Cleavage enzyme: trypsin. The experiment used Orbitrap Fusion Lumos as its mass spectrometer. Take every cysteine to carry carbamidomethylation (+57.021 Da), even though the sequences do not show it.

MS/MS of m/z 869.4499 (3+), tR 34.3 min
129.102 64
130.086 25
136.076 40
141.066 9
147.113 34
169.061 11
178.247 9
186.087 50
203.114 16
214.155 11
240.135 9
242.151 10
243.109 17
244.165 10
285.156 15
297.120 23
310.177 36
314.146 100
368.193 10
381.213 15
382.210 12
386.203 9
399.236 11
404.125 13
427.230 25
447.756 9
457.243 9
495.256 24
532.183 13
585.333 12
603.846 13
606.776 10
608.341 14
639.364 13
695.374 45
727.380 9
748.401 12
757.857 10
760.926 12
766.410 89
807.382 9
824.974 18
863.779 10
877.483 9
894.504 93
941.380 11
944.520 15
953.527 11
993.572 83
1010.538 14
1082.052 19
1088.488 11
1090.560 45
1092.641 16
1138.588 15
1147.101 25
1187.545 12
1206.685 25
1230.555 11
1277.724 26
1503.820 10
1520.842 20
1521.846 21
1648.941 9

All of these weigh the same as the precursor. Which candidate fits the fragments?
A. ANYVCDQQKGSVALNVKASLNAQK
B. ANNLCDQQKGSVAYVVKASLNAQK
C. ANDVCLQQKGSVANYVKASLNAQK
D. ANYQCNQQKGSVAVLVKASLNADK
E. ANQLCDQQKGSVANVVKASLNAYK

E. Matching b and y ions: 2 for A, 2 for B, 2 for C, 2 for D and 28 for E.

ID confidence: firm
Peak labels: b3+ = 314.146, y8+ = 894.504, y7+ = 766.410, y9+ = 993.572, y1-H2O+ = 129.102, b2+ = 186.087, y6+ = 695.374, y20++ = 1090.560, imm. Y = 136.076, y2+ = 310.177, y1+ = 147.113, y12+ = 1277.724, y11+ = 1206.685, b4+ = 427.230, y21++ = 1147.101, y1-NH3+ = 130.086, y4+ = 495.256, b3-NH3+ = 297.120, y15+ iso1 = 1521.846, y15+ = 1520.842, y20-NH3++ = 1082.052, y16++ = 824.974, internal NQ = 243.109, y10+ = 1092.641, y3+ = 381.213, y18-NH3++ = 944.520, y21-NH3++ = 1138.588, internal VAN = 285.156, y5+ = 608.341, y19++ = 1010.538, internal CDQQ = 532.183, internal CDQ = 404.125, y12++ = 639.364, y11++ = 603.846, y15++ = 760.926, y7-H2O+ = 748.401, b11+ = 1230.555, internal QL-CO = 214.155, a4+ = 399.236, b2-NH3+ = 169.061, b8-NH3+ = 941.380, precursor-NH3+++ = 863.779, b14++ = 757.857, y15-NH3+ = 1503.820, b11-H2O++ = 606.776, internal QL = 242.151, b15++ = 807.382, y16+ = 1648.941, y8++ = 447.756, internal ASLN = 386.203, y8-NH3+ = 877.483